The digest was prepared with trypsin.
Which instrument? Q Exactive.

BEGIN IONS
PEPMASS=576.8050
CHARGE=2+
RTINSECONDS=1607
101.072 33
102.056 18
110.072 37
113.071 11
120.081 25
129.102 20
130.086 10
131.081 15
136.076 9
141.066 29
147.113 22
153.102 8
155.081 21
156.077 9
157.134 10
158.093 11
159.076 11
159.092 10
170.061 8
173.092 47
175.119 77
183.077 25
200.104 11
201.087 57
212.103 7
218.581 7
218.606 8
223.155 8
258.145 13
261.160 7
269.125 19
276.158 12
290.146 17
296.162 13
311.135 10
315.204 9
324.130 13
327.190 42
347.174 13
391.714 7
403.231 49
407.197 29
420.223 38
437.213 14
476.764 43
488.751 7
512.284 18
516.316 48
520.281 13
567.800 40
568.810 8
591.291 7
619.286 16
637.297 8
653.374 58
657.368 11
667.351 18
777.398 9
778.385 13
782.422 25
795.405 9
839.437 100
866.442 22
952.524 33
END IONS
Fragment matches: 102.06 -> a_1 | 110.07 -> imm. H | 158.09 -> y_1-17 | 173.09 -> a_2 | 175.12 -> y_1 | 183.08 -> b_2-18 | 201.09 -> b_2 | 290.15 -> y_2 | 296.16 -> b_3-18 | 324.13 -> GEH internal | 327.19 -> y_5^2+ | 391.71 -> y_6^2+ | 403.23 -> y_3 | 420.22 -> y_7^2+ | 437.21 -> LGEH internal | 476.76 -> y_8^2+ | 512.28 -> y_9^2+ | 516.32 -> y_4 | 567.80 -> precursor-18^2+ | 619.29 -> b_6-18 | 637.30 -> b_6 | 653.37 -> y_5 | 782.42 -> y_6 | 839.44 -> y_7 | 952.52 -> y_8
Plausible peptides:
#1 EALGEHILDR, probability 99%
Modified residues: none; Elemental formula: C49H81N15O17; Calculated monoisotopic mass: 1151.5935 Da; Precursor mass error: +1.7 ppm; Explained intensity: 62%; Bond coverage: 9 of 9; Neutral mass: 1151.595 Da
Probably co-isolated: GTQAQFIMEK (2+, m/z 576.79): 147.11 -> y_1 | 159.08 -> b_2 | 276.16 -> y_2 | 407.20 -> y_3 | 520.28 -> y_4 | 667.35 -> y_5 | 795.41 -> y_6 | 866.44 -> y_7